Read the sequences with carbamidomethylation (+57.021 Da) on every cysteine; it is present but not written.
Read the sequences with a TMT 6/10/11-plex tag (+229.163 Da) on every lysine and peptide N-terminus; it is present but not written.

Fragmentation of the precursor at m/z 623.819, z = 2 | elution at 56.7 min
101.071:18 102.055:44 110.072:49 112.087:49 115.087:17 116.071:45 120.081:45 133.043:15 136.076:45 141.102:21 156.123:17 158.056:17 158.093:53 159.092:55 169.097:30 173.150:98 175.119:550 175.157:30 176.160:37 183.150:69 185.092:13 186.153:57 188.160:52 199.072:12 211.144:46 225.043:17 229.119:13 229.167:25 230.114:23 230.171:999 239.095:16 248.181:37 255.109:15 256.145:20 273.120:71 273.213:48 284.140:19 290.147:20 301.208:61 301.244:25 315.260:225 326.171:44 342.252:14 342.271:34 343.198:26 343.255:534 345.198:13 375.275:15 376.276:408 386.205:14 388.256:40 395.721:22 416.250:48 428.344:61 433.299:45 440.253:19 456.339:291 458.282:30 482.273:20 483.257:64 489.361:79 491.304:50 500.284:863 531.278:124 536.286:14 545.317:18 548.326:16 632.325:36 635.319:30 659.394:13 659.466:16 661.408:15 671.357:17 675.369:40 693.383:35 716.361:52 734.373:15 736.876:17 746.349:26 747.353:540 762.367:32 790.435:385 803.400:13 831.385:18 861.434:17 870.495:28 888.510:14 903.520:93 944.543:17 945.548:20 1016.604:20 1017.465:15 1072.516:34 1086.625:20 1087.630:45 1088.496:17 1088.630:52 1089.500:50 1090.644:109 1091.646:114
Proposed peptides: {"WDTDPLDR": "secure"}
Elemental formula: C52[13C]4H84N13[15N]O18
Explained intensity: 46%
Protein's organism: Oreochromis niloticus
Neutral mass: 1245.623 Da
Peptide ends: one end was not made by the enzyme
Stretches of unproven order: P5-L6
Labelled peaks: whole tag 230.17, y4 500.28, y1 175.12, b4 747.35, b2 531.28, y2-17 273.12, y4-17 483.26, Imm-W 159.09, y1-17 158.09, y6 716.36, Imm-R-17 112.09, b1 416.25, DPL internal 326.17, a1 388.26, b3 632.33, b7 1072.52, y2 290.15, y4-18 482.27, y7 831.39, y3-17 386.21

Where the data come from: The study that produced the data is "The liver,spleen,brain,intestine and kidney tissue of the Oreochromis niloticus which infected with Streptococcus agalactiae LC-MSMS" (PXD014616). Origin (species): Oreochromis niloticus niloticus. Experimental condition: fraction: 5. The protease here was trypsin. Fragmentation by HCD; spectra measured on Q Exactive.